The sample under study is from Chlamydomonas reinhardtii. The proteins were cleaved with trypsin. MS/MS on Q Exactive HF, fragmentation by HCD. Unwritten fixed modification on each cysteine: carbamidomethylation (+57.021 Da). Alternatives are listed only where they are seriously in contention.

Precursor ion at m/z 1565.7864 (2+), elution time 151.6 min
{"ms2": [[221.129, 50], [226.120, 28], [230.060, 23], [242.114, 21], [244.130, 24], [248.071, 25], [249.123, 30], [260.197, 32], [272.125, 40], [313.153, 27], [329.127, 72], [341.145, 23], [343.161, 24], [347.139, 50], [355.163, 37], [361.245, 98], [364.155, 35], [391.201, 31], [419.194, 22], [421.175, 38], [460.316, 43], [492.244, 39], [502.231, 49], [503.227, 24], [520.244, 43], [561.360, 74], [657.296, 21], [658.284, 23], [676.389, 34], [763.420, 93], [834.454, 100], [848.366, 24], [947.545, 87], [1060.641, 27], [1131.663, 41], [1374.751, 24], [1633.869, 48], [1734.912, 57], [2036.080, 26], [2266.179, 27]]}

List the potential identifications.
TFN[Deamidated]GVCSVASATTVTGTTNEALLASDTVTLK
Chance of being right: 98%

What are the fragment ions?
221.129 a2, 230.060 CS-H2O internal, 248.071 CS internal, 249.123 b2, 260.197 y2, 272.125 N[Deamidated]GV internal, 329.127 VCS-H2O internal, 347.139 VCS internal, 361.245 y3, 364.155 b3, 419.194 FN[Deamidated]GV internal, 421.175 b4, 460.316 y4, 492.244 a5, 502.231 b5-H2O, 520.244 b5, 561.360 y5, 676.389 y6, 763.420 y7, 834.454 y8, 848.366 b8-H2O, 947.545 y9, 1131.663 y11, 1374.751 y13, 1633.869 y16, 1734.912 y17, 2036.080 y20

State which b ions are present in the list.
b2, b3, b4 and b5.

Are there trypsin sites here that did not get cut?
No missed sites.

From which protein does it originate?
Uncharacterized protein (CHLRE_09g392867v5, A0A2K3DCH9), residues 1633 to 1663 (not unique: other genes encoding it, 1).

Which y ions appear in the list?
y2, y3, y4, y5, y6, y7, y8, y9, y11, y13, y16, y17 and y20.